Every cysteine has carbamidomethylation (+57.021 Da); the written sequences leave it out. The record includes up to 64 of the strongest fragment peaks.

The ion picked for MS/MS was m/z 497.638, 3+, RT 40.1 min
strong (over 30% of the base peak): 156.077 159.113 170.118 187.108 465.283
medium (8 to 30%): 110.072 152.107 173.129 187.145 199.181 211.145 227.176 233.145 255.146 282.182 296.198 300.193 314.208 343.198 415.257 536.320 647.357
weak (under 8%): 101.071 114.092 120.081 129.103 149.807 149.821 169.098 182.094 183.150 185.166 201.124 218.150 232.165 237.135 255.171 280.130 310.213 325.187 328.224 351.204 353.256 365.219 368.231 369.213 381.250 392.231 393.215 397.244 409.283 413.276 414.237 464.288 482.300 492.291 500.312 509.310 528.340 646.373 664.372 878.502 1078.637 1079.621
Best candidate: SVLISLK[hydroxyisobutyryl]QAPLVH, probability 0.90
Theoretical neutral mass: 1489.8868 Da; Intensity explained: 75%; Bond coverage: 9 of 12; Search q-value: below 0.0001; Protein match: Clathrin light chain A (Clta, O08585); Position in protein: 223-235; Precursor neutral mass: 1489.892 Da; Order not fixed by the main ion series: S1-V2, L6-Q8
Fragment assignments: imm Q = 101.071 | imm H = 110.072 | y1 = 156.077 | a2 = 159.113 | b2-H2O = 169.098 | int(IS-CO) = 173.129 | int(PL-CO) = 183.150 | b2 = 187.108 | int(LI-CO) = 199.181 | int(IS) = 201.124 | int(PL) = 211.145 | int(LI) = 227.176 | y4²⁺ = 233.145 | y2-H2O = 237.135 | y2 = 255.146 | b3-H2O = 282.182 | int(LIS-H2O) = 296.198 | b3 = 300.193 | int(PLV) = 310.213 | int(LIS) = 314.208 | int(LK[hydroxyisobutyryl]) = 328.224 | int(K[hydroxyisobutyryl]Q) = 343.198 | y3 = 368.231 | int(APLV) = 381.250 | int(SLK[hydroxyisobutyryl]-H2O) = 397.244 | b4 = 413.276 | int(K[hydroxyisobutyryl]QA) = 414.237 | int(SLK[hydroxyisobutyryl]) = 415.257 | y4 = 465.283 | b5-H2O = 482.300 | b5 = 500.312 | int(ISLK[hydroxyisobutyryl]) = 528.340 | y5 = 536.320 | y6-NH3 = 647.357 | y9 = 1078.637

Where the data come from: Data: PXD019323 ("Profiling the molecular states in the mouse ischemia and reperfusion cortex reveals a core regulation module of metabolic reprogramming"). The sample analysed here came from Mus musculus. Proteins were proteolysed with trypsin. Recorded with HCD fragmentation (instrument: Q Exactive Plus).